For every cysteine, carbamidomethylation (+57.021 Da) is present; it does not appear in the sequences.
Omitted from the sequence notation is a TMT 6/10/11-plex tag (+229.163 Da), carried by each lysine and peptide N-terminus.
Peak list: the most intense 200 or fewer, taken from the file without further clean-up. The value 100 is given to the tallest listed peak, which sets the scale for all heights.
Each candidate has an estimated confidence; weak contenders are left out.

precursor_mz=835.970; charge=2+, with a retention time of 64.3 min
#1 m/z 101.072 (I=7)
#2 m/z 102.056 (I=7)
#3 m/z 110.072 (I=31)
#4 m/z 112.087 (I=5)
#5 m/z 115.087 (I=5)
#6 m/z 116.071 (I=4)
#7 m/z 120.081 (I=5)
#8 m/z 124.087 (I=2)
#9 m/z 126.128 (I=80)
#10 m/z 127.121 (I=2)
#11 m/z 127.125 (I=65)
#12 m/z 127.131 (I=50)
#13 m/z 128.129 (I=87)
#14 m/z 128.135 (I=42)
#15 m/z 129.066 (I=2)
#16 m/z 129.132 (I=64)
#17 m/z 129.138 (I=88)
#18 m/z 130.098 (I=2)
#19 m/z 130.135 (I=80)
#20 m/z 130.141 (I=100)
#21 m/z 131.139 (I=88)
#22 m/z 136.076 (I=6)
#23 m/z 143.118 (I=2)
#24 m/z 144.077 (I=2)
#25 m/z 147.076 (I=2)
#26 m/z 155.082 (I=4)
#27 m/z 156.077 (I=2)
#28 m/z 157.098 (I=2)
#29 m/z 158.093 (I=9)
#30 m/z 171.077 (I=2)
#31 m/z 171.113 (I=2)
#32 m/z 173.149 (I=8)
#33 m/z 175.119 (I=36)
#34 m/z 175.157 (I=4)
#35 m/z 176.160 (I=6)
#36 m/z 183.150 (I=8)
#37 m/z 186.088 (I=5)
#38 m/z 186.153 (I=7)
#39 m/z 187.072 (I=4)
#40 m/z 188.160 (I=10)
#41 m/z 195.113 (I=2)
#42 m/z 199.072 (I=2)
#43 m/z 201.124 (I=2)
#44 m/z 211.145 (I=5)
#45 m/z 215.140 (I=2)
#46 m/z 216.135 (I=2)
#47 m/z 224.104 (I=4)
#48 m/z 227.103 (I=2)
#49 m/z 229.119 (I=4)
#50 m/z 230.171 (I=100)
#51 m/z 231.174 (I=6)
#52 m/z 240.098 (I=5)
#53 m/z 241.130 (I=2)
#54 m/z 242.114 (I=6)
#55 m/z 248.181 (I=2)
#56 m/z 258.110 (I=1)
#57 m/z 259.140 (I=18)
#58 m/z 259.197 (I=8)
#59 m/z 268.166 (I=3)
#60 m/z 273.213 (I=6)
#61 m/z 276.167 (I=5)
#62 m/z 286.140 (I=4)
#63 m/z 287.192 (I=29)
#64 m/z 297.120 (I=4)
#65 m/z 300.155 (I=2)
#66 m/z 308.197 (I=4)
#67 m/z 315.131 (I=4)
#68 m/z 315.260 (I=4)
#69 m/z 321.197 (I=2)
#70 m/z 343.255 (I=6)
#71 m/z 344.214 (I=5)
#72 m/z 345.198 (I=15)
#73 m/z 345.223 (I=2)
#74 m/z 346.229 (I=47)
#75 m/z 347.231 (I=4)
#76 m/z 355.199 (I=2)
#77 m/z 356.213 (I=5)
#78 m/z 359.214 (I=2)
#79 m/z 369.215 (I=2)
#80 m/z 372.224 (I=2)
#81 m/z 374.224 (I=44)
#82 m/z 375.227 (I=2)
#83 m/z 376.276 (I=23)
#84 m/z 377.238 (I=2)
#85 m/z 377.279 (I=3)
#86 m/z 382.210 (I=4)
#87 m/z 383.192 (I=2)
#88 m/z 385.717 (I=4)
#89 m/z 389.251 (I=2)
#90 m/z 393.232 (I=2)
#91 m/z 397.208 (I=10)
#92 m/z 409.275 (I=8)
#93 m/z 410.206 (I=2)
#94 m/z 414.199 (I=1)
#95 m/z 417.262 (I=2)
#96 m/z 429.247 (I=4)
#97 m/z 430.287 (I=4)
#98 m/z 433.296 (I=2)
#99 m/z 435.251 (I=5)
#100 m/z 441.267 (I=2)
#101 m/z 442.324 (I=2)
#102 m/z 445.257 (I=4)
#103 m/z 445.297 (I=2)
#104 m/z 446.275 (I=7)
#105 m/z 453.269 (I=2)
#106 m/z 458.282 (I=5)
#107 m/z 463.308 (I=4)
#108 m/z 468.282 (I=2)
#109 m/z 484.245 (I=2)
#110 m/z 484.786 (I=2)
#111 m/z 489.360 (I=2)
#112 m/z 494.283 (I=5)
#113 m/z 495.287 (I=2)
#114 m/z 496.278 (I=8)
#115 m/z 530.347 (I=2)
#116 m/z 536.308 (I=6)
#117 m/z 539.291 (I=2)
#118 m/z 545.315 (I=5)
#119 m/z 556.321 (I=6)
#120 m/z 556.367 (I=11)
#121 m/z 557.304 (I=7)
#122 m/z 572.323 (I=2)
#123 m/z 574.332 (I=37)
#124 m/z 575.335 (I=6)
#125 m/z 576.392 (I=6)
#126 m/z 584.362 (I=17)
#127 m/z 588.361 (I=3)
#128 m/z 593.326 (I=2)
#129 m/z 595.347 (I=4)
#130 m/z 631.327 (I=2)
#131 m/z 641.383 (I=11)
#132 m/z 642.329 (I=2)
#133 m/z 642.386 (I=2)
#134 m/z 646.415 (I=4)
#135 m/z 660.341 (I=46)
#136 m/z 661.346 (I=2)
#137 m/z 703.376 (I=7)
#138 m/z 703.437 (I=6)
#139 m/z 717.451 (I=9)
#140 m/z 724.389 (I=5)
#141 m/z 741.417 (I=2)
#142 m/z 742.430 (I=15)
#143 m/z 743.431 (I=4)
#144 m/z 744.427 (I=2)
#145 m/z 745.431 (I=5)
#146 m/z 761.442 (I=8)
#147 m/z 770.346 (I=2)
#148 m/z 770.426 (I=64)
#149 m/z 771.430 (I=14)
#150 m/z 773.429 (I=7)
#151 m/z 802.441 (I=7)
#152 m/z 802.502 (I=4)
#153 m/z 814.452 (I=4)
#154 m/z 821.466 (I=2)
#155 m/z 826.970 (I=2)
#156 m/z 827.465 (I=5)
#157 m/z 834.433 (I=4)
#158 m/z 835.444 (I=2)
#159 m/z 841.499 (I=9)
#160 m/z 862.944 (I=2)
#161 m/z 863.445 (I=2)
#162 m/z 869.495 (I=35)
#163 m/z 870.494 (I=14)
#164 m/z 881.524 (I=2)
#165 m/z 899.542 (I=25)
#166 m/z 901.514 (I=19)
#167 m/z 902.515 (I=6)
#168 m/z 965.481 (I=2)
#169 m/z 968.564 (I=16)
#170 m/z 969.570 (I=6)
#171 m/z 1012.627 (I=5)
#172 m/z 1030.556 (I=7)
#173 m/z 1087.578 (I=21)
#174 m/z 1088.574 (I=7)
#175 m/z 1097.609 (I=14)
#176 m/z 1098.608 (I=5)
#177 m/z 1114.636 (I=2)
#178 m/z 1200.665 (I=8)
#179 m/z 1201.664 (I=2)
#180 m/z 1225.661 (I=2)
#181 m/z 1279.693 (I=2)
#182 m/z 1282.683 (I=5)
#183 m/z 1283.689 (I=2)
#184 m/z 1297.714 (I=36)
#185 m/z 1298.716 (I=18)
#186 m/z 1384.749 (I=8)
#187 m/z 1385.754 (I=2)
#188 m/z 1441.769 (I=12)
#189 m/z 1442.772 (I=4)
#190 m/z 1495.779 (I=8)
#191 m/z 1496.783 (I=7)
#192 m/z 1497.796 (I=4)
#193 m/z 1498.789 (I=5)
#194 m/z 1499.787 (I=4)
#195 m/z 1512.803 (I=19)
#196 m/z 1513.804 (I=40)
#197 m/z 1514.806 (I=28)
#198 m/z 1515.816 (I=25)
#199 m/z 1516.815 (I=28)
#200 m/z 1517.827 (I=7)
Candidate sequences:
1) GSPLGEVVEQGLTR (confidence 0.99)
Chemical formula: C69[13C]4H124N19[15N]O24
Bonds covered: 13 of 13
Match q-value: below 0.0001
From protein: Small ribosomal subunit protein mS29 (Dap3, Q9ER88)
Neutral mass: 1669.925 Da
Residues whose order the peaks leave open: none
Fragment annotation:
175.12: y1
276.17: y2
389.25: y3
446.28: y4
574.33: y5
703.38: y6
802.44: y7
901.51: y8
1030.56: y9
1087.58: y10
1200.67: y11
1297.71: y12
1384.75: y13
287.19: b1
374.22: b2
584.36: b4
641.38: b5
770.43: b6
869.50: b7
968.56: b8
1097.61: b9
1225.66: b10
1282.68: b11
158.09: y1-NH3
259.14: y2-NH3
372.22: y3-NH3
429.25: y4-NH3
556.32: y5-H2O
557.30: y5-NH3
1279.69: y12-H2O
356.21: b2-H2O
453.27: b3-H2O
259.20: a1
346.23: a2
556.37: a4
742.43: a6
841.50: a7
826.97: p-H2O 2+
143.12: internal LG-CO
171.11: internal LG
183.15: internal PL-CO
186.09: internal QG
187.07: internal GE
201.12: internal EV-CO
211.15: internal PL
215.14: internal LT
229.12: internal EV
240.10: internal EQ-H2O
258.11: internal EQ
268.17: internal PLG
286.14: internal GEV
297.12: internal EQG-H2O
300.16: internal LGE
315.13: internal EQG
355.20: internal SPLG
397.21: internal PLGE
414.20: internal VEQG
496.28: internal PLGEV
595.35: internal PLGEVV
101.07: immonium Q
102.06: immonium E
112.09: immonium R-NH3
230.17: whole tag
126.13: reporter ion
127.12: reporter ion
127.13: reporter ion
127.13: reporter ion
128.13: reporter ion
128.14: reporter ion
129.13: reporter ion
129.14: reporter ion
130.14: reporter ion
130.14: reporter ion
131.14: reporter ion
231.17: whole tag isotope
347.23: a2 isotope
375.23: b2 isotope
575.34: y5 isotope
642.39: b5 isotope
743.43: a6 isotope
744.43: a6 2nd isotope
771.43: b6 isotope
870.49: b7 isotope
902.52: y8 isotope
969.57: b8 isotope
1088.57: y10 isotope
1098.61: b9 isotope
1201.66: y11 isotope
1283.69: b11 isotope
1298.72: y12 isotope
1385.75: y13 isotope

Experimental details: Sample source (organism): Mus musculus. Experimental condition: material: skeletal muscle. Peptides were produced with trypsin as the protease. Instrument: Q Exactive HF.